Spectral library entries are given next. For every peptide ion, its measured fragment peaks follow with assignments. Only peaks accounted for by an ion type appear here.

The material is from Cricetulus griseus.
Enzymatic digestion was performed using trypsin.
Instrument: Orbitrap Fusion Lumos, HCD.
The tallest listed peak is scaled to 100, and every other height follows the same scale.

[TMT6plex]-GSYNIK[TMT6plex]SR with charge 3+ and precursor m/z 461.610
136.08=10 Imm-Y
158.09=5 y1-NH3
175.12=14 y1
230.17=100 intact tag
262.15=3 y2
287.19=4 b1
346.23=3 a2
374.22=12 b2
455.61=3 parent-H2O 3+
505.30=3 y6 2+
509.29=5 a3
537.29=14 b3
548.82=3 y7 2+
561.34=6 b6 2+
602.38=8 y3-NH3
623.34=4 a4
651.33=27 b4
736.42=3 a5
764.41=6 b5
829.51=2 y5-NH3
Estimated confidence: confident, 99%

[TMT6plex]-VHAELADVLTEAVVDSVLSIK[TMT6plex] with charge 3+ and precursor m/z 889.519
169.10=5 internal SV-H2O
185.13=4 internal LA
187.11=5 internal SV
197.13=5 internal LT-H2O
201.12=6 internal LS
213.09=6 internal TE-H2O
215.10=4 internal DV
215.14=7 internal LT
230.17=81 intact tag
231.10=7 internal TE
243.13=4 internal EL
284.12=4 internal TEA-H2O
302.14=7 internal TEA
333.69=15 b4 2+
376.28=60 y1
386.26=9 y5-NH3 2+
390.23=13 b5 2+
425.75=4 b6 2+
466.30=7 b2
483.27=100 b7 2+
489.36=22 y2
532.80=38 b8 2+
576.39=39 y3
589.34=14 b9 2+
630.86=36 b10-H2O 2+
639.87=4 b10 2+
666.38=10 b4
689.48=35 y4
695.38=8 b11-H2O 2+
704.39=11 b11 2+
739.90=6 b12 2+
779.46=10 b5
788.54=5 y5
850.50=10 b6
875.58=7 y6
965.53=31 b7
990.60=10 y7
1036.61=4 a8
1064.59=20 b8
1089.67=8 y8
1177.67=13 b9
1278.72=5 b10
Estimated confidence: confident, 99%

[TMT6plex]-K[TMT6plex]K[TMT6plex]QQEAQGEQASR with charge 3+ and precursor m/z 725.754
175.12=54 y1
230.17=61 intact tag
245.12=36 y2-NH3
461.25=39 y4
472.85=33 b2 2+
665.43=34 b5 2+
665.93=45 b5 2+ isotope
719.75=34 parent-H2O 3+
764.97=40 b7 2+
794.91=47 y12 2+
846.40=57 y8
858.01=100 b9 2+
922.04=65 b10 2+
1001.06=68 b12 2+
1103.50=35 y10
Estimated confidence: confident, 99%

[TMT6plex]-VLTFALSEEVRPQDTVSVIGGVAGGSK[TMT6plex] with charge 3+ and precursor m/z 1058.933
120.08=3 Imm-F
201.12=3 internal LS
226.12=3 internal PQ
230.17=100 intact tag
301.24=32 a1
329.24=43 b1
341.15=5 internal PQD
346.13=2 internal SEE
376.28=19 y1
414.33=3 a2
442.32=28 b2
463.31=9 y2
515.38=2 a3
520.33=8 y3
525.36=2 b3-H2O
543.37=20 b3
577.35=24 y4
648.39=26 y5
662.44=4 a4
672.43=4 b4-H2O
690.44=17 b4
733.48=3 a5
737.93=6 b11 2+
747.46=5 y6
761.47=26 b5
804.48=10 y7
846.56=2 a6
861.50=28 y8
874.56=12 b6
907.99=12 b14 2+
961.59=6 b7
974.58=14 y9
978.56=9 y18 2+
1008.05=2 b16 2+
1042.56=3 b17-H2O 2+
1043.07=4 y19 2+
1051.57=6 b17 2+
1052.93=3 parent-H2O 3+
1072.62=4 b8-H2O
1073.65=5 y10
1090.63=4 b8
1101.11=3 b18 2+
1151.12=3 y21 2+
1157.65=3 b19 2+
1160.68=9 y11
1207.66=3 y22 2+
1214.67=3 b21 2+
1215.17=5 b21 2+ isotope
1219.68=12 b9
1243.18=2 y23 2+
1316.71=2 y24 2+
1318.74=4 b10
1360.79=8 y13
1367.23=4 y25 2+
1423.77=9 y26 2+
1457.81=7 b11-NH3
1700.93=8 y16
1814.98=2 b14
Estimated confidence: confident, 99%